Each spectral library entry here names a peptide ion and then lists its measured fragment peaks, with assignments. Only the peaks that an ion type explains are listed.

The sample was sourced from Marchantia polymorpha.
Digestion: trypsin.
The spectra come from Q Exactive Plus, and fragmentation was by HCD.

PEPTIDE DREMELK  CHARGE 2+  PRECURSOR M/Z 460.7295
(101.107 0.04) "Imm-K"|(102.055 0.10) "Imm-E"|(112.087 0.04) "Imm-R-NH3"|(129.102 0.80) "y1-H2O"|(130.086 0.45) "y1-NH3"|(147.113 0.72) "y1"|
(242.186 0.07) "y2-H2O"|(255.109 0.04) "b2-NH3"|(260.197 0.38) "y2"|(272.135 0.04) "b2"|(401.176 0.06) "b3"|(403.215 0.21) "y6(2+)"|
(451.718 0.05) "precursor-H2O(2+)"|(452.217 0.07) "precursor-NH3(2+)"|(532.217 0.16) "b4"|(546.232 0.08) "int(REME)"|(633.262 0.20) "a5"|(661.260 1.00) "b5"|
(746.350 0.15) "a6"|(774.344 0.29) "b6"
Probability correct: 99%

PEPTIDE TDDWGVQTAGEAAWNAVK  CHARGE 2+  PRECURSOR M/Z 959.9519
(101.072 0.11) "Imm-Q"|(129.102 0.19) "y1-H2O"|(130.086 0.10) "y1-NH3"|(147.113 0.31) "y1"|(157.097 0.08) "int(GV)"|(159.091 0.62) "Imm-W"|
(217.081 0.16) "b2"|(244.109 0.17) "int(WG)"|(246.181 0.15) "y2"|(274.119 0.19) "int(DW-CO)"|(285.155 0.09) "int(GVQ)"|(302.113 0.20) "int(DW)"|
(317.218 0.17) "y3"|(332.108 0.82) "b3"|(343.175 0.10) "int(WGV)"|(359.134 0.28) "int(DWG)"|(372.166 0.08) "int(AWN)"|(431.261 0.41) "y4"|
(458.204 0.13) "int(DWGV)"|(471.234 0.08) "int(WGVQ)"|(474.159 0.10) "int(DDWG)"|(490.191 0.29) "a4"|(518.188 0.20) "b4"|(557.198 0.27) "b5-H2O"|
(575.209 0.61) "b5"|(617.341 0.38) "y5"|(646.282 0.21) "a6"|(656.266 0.20) "b6-H2O"|(674.276 0.43) "b6"|(688.379 0.29) "y6"|
(759.413 0.36) "y7"|(784.331 0.11) "b7-H2O"|(802.330 0.12) "b7"|(885.370 0.08) "b8-H2O"|(888.460 0.14) "y8"|(903.379 0.08) "b8"|
(945.477 1.00) "y9"|(1016.515 0.70) "y10"|(1117.561 0.96) "y11"|(1227.609 0.16) "y12-H2O"|(1228.596 0.50) "y12-NH3"|(1245.621 0.95) "y12"|
(1344.696 0.24) "y13"|(1401.713 0.50) "y14"
Probability correct: 99%

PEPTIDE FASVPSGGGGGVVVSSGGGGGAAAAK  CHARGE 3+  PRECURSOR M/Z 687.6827
(120.081 0.27) "Imm-F"|(129.102 0.15) "y1-H2O"|(130.086 0.08) "y1-NH3"|(147.112 0.21) "y1"|(159.112 0.14) "int(SV-CO)"|(169.097 0.10) "int(SV-H2O)"|
(171.149 0.09) "int(VV-CO)"|(187.107 0.16) "int(SV)"|(191.117 0.11) "a2"|(199.143 0.08) "int(VV)"|(200.139 0.07) "y2-H2O"|(218.149 0.12) "y2"|
(219.112 0.33) "b2"|(288.134 0.57) "b3-H2O"|(289.186 0.15) "y3"|(306.144 0.28) "b3"|(360.220 0.11) "y4"|(377.218 0.19) "a4"|
(387.201 0.44) "b4-H2O"|(405.213 0.11) "b4"|(436.712 0.08) "y12-H2O(2+)"|(488.282 0.08) "y6"|(545.303 0.18) "y7"|(602.326 0.25) "y8"|
(659.346 0.51) "y9"|(716.366 0.84) "y10"|(785.383 0.08) "y11-H2O"|(803.397 0.61) "y11"|(820.403 0.07) "y22-NH3(2+)"|(828.914 0.29) "y22(2+)"|
(872.421 0.07) "y12-H2O"|(874.401 0.24) "b11"|(890.428 1.00) "y12"|(955.460 0.17) "b12-H2O"|(973.471 0.48) "b12"|(989.501 0.34) "y13"|
(1054.539 0.17) "b13-H2O"|(1072.534 0.35) "b13"
Probability correct: 99%

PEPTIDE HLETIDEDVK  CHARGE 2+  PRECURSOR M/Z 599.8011
(102.055 0.09) "Imm-E"|(110.071 1.00) "Imm-H"|(129.102 0.38) "y1-H2O"|(130.086 0.47) "y1-NH3"|(147.113 0.49) "y1"|(203.102 0.22) "int(ET-CO)"|
(223.155 0.60) "a2"|(228.170 0.07) "y2-H2O"|(231.097 0.08) "int(ET)"|(245.076 0.08) "int(DE)"|(246.181 0.61) "y2"|(251.150 0.73) "b2"|
(361.207 0.09) "y3"|(362.181 0.17) "b3-H2O"|(380.191 0.11) "b3"|(481.240 0.07) "b4"|(490.249 0.14) "y4"|(590.794 0.11) "precursor-H2O(2+)"|
(594.322 0.10) "b5"|(605.276 0.09) "y5"|(709.352 0.15) "b6"|(819.412 0.16) "y7"|(838.398 0.08) "b7"|(930.441 0.11) "y8-H2O"|
(948.450 0.51) "y8"|(953.418 0.49) "b8"|(1052.489 0.07) "b9"|(1061.535 0.31) "y9"
Probability correct: 99%

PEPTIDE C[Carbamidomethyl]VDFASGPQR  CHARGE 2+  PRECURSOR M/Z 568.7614
(101.071 0.07) "Imm-Q"|(120.081 0.35) "Imm-F"|(133.043 0.16) "a1"|(158.093 0.05) "y1-NH3"|(175.119 0.26) "y1"|(219.113 0.04) "int(FA)"|
(226.117 0.05) "int(PQ)"|(232.111 1.00) "a2"|(260.106 0.21) "b2"|(357.122 0.04) "b3-H2O"|(375.133 0.29) "b3"|(457.251 0.14) "y4"|
(544.285 0.28) "y5"|(615.321 0.23) "y6"|(762.388 0.28) "y7"|(877.414 0.85) "y8"|(976.489 0.06) "y9"
Probability correct: 99%